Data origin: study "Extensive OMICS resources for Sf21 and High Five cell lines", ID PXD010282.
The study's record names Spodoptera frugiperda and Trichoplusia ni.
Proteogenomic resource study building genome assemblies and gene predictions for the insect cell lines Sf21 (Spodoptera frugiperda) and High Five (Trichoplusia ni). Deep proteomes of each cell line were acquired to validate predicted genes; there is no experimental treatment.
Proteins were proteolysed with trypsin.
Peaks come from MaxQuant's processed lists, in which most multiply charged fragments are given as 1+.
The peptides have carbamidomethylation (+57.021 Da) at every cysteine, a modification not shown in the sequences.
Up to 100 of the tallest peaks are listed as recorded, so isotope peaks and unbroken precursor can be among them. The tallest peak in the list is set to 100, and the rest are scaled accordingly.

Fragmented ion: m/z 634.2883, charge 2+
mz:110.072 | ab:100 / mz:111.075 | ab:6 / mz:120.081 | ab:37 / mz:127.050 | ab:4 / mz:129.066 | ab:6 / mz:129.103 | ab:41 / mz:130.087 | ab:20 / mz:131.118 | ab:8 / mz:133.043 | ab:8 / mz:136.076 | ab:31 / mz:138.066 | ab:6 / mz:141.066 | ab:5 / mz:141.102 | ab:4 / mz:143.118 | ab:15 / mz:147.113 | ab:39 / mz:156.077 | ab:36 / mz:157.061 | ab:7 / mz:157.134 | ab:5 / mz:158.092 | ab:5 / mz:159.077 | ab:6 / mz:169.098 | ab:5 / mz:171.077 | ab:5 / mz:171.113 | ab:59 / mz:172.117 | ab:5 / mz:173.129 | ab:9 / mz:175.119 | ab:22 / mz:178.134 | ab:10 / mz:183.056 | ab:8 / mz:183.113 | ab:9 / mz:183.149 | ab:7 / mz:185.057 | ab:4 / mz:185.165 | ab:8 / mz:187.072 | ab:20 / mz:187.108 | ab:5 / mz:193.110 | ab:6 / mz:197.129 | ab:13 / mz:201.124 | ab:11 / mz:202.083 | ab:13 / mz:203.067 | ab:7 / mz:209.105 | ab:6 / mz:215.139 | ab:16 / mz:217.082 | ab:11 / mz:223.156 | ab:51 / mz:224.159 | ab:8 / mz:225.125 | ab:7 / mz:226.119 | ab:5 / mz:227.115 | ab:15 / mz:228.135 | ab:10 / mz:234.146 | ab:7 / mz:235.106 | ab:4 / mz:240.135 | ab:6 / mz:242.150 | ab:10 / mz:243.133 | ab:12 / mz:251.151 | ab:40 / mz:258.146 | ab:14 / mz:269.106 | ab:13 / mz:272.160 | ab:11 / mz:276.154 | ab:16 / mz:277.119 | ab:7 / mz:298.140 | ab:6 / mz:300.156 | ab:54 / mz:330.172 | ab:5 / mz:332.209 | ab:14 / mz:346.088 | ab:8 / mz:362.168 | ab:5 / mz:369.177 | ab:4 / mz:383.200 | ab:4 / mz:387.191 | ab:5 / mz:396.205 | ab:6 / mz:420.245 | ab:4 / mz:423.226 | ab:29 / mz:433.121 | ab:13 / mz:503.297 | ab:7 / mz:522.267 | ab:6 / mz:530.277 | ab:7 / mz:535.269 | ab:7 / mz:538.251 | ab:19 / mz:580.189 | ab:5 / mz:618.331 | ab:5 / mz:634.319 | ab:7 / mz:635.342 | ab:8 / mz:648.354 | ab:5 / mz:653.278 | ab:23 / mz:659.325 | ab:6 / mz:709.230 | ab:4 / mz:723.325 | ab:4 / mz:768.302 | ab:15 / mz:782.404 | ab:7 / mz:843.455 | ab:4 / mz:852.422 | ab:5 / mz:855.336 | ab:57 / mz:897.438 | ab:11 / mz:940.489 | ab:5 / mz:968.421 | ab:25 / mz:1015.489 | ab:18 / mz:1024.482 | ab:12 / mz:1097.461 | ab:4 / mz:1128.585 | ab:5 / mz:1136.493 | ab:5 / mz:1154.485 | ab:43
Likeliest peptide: IGELSDDDFEK
P(correct): 99%
Chemical formula: C54H82N12O23
Precursor error: +0.4 ppm
Bond coverage: 10 of 10
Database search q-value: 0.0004
Precursor neutral mass: 1266.562 Da
Annotated peaks: 171.113 b2, 855.336 y7, 300.156 b3, 1154.485 y10, 129.103 y1-H2O, 147.113 y1, 120.081 immonium F, 423.226 y3, 968.421 y8, 653.278 y5, 130.087 y1-NH3, 538.251 y4, 276.154 y2, 768.302 y6, 143.118 a2, 258.146 y2-H2O, 433.121 internal SDDD, 272.160 a3, 346.088 internal DDD, 387.191 internal GELS, 172.117 b2 isotope, 1097.461 y9